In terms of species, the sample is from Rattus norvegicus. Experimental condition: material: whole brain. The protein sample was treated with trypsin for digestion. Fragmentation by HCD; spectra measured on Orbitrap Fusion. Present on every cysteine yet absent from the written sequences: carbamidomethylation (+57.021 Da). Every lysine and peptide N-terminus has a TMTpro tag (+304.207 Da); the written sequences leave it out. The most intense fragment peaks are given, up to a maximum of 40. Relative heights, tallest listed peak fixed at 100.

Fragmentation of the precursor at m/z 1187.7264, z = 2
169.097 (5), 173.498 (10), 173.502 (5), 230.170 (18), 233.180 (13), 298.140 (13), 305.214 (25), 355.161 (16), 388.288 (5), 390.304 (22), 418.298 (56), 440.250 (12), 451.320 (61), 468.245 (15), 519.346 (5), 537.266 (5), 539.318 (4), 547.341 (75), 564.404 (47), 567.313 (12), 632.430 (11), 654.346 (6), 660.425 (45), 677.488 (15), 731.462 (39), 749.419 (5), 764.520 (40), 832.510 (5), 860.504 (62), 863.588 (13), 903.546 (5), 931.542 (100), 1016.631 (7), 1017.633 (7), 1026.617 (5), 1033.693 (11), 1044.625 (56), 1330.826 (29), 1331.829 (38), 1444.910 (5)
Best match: IEIAEAIPAEGLVSILK (confident, 99%)
Modified residues: only the fixed ones
Chemical formula: C97[13C]14H190N20[15N]4O31
Theoretical neutral mass: 2373.4380 Da
Bonds covered: 13 of 16
Source protein: Consortin, connexin sorting protein (Cnst, A0A8I5ZKG8)
Measured neutral mass: 2373.438 Da
Stretches of unproven order: P8-E10, G11-L12
Ions assigned:
  451.320 y1
  564.404 y2
  677.488 y3
  764.520 y4
  863.588 y5
  1033.693 y7
  1330.826 y10
  418.298 b1
  547.341 b2
  660.425 b3
  731.462 b4
  860.504 b5
  931.542 b6
  1044.625 b7
  1026.617 b7-H2O
  390.304 a1
  519.346 a2
  632.430 a3
  832.510 a5
  903.546 a6
  1016.631 a7
  169.097 int PA
  298.140 int PAE
  355.161 int PAEG
  468.245 int PAEGL
  567.313 int PAEGLV
  305.214 tag ion
  1017.633 a7 isotope
  1331.829 y10 isotope